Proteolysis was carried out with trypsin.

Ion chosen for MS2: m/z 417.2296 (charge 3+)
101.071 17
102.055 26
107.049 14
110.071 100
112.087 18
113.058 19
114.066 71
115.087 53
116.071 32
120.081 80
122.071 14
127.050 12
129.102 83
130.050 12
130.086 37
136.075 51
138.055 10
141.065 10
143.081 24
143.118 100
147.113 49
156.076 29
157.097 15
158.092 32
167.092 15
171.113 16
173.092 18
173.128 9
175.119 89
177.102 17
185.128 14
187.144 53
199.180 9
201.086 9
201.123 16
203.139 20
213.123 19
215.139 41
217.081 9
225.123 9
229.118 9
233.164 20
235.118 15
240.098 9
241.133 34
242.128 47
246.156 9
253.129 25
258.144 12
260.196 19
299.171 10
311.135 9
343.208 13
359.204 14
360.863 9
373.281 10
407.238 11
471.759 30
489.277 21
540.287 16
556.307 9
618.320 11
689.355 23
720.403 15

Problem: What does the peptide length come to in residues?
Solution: 10 residues.

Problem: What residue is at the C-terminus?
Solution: R, arginine.

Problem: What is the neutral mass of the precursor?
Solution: A neutral mass of 1248.667 Da follows from (m/z − 1.00728) × 3.

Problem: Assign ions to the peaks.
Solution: 175.12 is y1 +R; 359.20 is y3 +PS; 407.24 is y7²⁺; 471.76 is y8²⁺ +E; 540.29 is y9²⁺ +H; 171.11 is b1 +[+57.0215]-L; 158.09 is y1-NH3; 143.12 is a1; 299.17 is internal NIA; 102.06 is imm(E); 110.07 is imm(H); 112.09 is imm(R-NH3)

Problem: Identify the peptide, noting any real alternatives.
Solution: [+57.0215]-LHENIARPSR (fairly high, 90%)

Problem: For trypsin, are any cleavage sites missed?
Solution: No missed cleavages.